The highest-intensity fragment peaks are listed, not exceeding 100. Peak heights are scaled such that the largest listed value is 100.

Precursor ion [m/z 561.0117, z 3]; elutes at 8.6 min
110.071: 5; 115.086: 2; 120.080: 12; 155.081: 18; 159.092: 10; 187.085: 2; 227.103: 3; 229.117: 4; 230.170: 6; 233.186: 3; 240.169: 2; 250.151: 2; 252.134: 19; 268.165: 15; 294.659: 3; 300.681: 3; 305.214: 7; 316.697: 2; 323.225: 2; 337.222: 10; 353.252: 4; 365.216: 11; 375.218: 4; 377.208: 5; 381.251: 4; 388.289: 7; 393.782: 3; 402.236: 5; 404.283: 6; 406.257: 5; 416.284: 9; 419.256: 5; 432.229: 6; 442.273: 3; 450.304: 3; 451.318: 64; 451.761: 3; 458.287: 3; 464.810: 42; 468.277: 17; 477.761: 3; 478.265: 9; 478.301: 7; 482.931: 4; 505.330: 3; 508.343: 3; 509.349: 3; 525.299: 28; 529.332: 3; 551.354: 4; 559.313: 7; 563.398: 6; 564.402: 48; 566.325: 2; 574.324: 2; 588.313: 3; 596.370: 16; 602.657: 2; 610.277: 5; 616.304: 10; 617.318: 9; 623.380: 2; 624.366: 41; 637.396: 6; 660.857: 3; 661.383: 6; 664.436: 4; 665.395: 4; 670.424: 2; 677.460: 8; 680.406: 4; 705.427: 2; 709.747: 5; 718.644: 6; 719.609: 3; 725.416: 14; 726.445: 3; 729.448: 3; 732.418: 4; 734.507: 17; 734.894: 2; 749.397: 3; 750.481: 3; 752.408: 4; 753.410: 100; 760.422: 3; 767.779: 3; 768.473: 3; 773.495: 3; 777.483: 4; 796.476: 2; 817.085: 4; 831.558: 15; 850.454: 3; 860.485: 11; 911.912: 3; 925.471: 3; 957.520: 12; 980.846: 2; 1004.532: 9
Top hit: [TMTpro]-YGVEPPGLIK[TMTpro], probability 0.99
PTMs: a TMTpro tag on the N-terminus and a TMTpro tag on K10
Chemical formula: C67[13C]14H131N13[15N]4O20
Calculated monoisotopic mass: 1680.0107 Da
Explained intensity: 60%
Backbone bonds with an ion: 9 of 9
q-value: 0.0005
Source protein: Growth arrest-specific protein 2 (GAS2, O43903)
Protein positions: 159-168
Taxon: Homo sapiens
Precursor neutral mass: 1680.013 Da
Fragment matches:
m/z 753.410: b_4+
m/z 451.318: y_1+
m/z 564.402: y_2+
m/z 464.810: y_6++
m/z 624.366: b_3+
m/z 525.299: b_2+
m/z 252.134: int PPG
m/z 155.081: int PG
m/z 734.507: y_4+
m/z 468.277: b_1+
m/z 596.370: a_3+
m/z 831.558: y_5+
m/z 268.165: int PGL
m/z 725.416: a_4+
m/z 365.216: int PPGL
m/z 1004.532: b_7+
m/z 416.284: y_5++
m/z 478.301: int PPGLI
m/z 305.214: intact tag
m/z 229.117: int VE
m/z 381.251: int PGLI
m/z 227.103: int EP
m/z 850.454: b_5+
m/z 529.332: y_7++

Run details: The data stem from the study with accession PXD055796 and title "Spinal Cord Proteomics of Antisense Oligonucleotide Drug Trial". The biological material was derived from Homo sapiens. Experimental condition: run type: fraction series; material: spinal cord tissue; extract: high-pH reversed-phase peptide fraction; fraction: 06. Proteins were subjected to digestion with trypsin. Which instrument and fragmentation? Orbitrap Astral and HCD.